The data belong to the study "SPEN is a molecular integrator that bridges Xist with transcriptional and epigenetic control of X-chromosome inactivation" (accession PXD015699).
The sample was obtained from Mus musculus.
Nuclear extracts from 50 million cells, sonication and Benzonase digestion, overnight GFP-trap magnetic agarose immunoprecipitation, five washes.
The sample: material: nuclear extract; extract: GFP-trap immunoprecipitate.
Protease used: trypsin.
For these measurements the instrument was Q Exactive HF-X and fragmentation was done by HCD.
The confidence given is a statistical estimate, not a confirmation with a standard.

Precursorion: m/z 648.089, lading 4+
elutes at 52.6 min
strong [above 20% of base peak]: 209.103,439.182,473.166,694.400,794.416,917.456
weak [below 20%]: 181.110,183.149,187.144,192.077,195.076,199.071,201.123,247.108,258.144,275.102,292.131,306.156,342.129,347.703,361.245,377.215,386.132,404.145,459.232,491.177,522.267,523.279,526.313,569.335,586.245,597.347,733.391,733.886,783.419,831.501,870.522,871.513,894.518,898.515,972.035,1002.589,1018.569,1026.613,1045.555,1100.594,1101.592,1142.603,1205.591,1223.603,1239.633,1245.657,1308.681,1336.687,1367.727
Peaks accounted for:
361.25  y3
917.46  y8
459.23  y8++
1045.56  y9
523.28  y9++
972.04  y17++
1142.60  y20++
794.42  y21+++
209.10  b2
306.16  b3
181.11  a2
342.13  int PED
439.18  int PPED
Likeliest peptide: AHPPEDPRLSFPSIKPDTDQTLK
Est. probability: 90%
Calculated monoisotopic mass: 2588.3235 Da
Cleavages seen: 6 of 22
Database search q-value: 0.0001
Precursor neutral mass: 2588.327 Da
Order taken from the database: A1-H2, P4-D6, P7-I14, P16-Q20, T21-K23